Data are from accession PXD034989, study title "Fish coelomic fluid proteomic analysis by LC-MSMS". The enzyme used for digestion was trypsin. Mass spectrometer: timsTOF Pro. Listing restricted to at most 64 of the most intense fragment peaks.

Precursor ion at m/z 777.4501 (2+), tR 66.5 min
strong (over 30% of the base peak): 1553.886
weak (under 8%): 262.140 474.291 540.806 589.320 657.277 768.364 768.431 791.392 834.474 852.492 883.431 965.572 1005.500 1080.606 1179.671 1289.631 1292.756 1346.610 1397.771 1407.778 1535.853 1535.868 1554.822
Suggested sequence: RKPLEEVLDVLDK
P(correct): 99%
Modifications: none | Intensity explained: 86% | Backbone bonds with an ion: 7 of 12 | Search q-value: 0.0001 | Protein match: C3/C5 convertase (LOC115204449, A0A673WEB9) | Location: 324-336 | Neutral mass: 1552.886 Da | Order taken from the database: K2-V7
Labelled peaks: y2 = 262.140 | y4 = 474.291 | b9^2 = 540.806 | y5 = 589.320 | b7-H2O = 834.474 | b7 = 852.492 | b8 = 965.572 | b9 = 1080.606 | b10 = 1179.671 | b11 = 1292.756 | y12 = 1397.771 | b12 = 1407.778 | parent = 1553.886